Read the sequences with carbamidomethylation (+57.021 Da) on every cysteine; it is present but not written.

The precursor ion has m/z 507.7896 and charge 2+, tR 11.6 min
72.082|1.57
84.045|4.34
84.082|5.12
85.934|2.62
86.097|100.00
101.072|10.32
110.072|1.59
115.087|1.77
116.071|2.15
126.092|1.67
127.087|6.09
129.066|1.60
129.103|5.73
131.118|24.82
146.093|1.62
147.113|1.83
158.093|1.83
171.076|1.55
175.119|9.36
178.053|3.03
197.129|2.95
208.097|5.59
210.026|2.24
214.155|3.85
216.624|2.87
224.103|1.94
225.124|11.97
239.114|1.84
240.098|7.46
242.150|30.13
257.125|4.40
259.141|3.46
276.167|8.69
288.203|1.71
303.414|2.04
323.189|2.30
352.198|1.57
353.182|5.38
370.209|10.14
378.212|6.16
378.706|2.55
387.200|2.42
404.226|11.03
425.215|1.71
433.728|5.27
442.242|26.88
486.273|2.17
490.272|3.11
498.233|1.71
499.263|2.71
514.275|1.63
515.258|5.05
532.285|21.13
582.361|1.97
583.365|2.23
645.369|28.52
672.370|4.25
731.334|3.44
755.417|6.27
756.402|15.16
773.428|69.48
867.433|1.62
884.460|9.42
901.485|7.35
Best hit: IQQLQQTR (prob. 99%)
Modifications: none | Theoretical neutral mass: 1013.5618 Da | Intensity explained: 78% | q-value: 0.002 | Protein: Peptidyl-prolyl cis-trans isomerase (fkpA, A0A0S4L1D4) | Observed mass: 1013.565 Da
Assignments: 86.097 [imm L/I], 773.428 [y6], 242.150 [b2], 645.369 [y5], 442.242 [y7-H2O^2+], 532.285 [y4], 756.402 [y6-NH3], 225.124 [b2-NH3], 404.226 [y3], 101.072 [imm Q], 370.209 [b3], 884.460 [y7-NH3], 175.119 [y1], 276.167 [y2], 901.485 [y7], 755.417 [y6-H2O], 378.212 [y6-H2O^2+], 353.182 [b3-NH3], 515.258 [y4-NH3], 257.125 [int QQ], 84.045 [imm Q-NH3], 214.155 [a2], 259.141 [y2-NH3], 378.706 [y6-NH3^2+], 387.200 [y3-NH3], 323.189 [y5^2+], 158.093 [y1-NH3], 514.275 [y4-H2O], 352.198 [b3-H2O]

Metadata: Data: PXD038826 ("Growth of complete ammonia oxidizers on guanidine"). Organism(s): Candidatus Nitrospira inopinata. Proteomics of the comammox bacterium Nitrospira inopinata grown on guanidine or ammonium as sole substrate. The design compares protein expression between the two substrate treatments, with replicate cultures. Cleaved with trypsin. MS instrument: Q Exactive HF | fragmentation: HCD.